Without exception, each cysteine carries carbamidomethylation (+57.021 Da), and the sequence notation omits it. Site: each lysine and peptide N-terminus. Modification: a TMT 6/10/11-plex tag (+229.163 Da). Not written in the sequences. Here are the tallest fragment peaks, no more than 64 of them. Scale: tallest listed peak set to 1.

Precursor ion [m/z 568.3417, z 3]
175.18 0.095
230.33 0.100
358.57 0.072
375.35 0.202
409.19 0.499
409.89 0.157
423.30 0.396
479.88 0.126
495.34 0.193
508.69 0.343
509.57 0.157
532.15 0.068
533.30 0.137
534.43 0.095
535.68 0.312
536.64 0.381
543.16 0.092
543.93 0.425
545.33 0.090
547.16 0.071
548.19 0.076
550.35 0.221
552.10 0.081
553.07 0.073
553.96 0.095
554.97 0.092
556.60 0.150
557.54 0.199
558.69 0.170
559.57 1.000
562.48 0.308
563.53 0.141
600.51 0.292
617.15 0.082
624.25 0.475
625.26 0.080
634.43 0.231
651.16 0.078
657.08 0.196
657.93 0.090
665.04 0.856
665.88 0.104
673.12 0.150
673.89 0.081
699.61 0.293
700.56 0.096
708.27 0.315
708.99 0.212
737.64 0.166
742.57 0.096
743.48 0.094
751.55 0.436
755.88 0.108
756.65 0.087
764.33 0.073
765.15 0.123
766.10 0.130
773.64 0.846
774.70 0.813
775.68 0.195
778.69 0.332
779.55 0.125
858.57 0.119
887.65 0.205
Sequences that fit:
* EKEIQLESLR, 99%
PTMs: only the fixed ones
Formula: C69[13C]8H133N17[15N]2O23
Bonds covered: 8 of 9
Protein: Centrosomal protein of 85 kDa (CEP85, Q6P2H3)
Protein positions: 529-538
Order taken from the database: K2-E3
Ion assignments:
175.18 y1
375.35 y3
423.30 b3^2
479.88 b4^2
543.93 b5^2
562.48 precursor-H2O^3
600.51 b6^2
665.04 b7^2
673.12 y9^2
708.27 b8^2
765.15 b9^2
858.57 y7

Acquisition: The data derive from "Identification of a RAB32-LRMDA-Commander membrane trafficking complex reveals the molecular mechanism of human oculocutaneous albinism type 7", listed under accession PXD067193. The origin of the sample is Homo sapiens. The sample: material: GFP-trap pulldown from cultured cells; treatment: GFP-trap pull-down; method: TMT 10plex, high-pH fractionated, SPS-MS3, Proteome Discoverer result file. Proteolysis: trypsin. The fragments were produced by CID. MS2 resolution: low (0.5 m/z tolerance).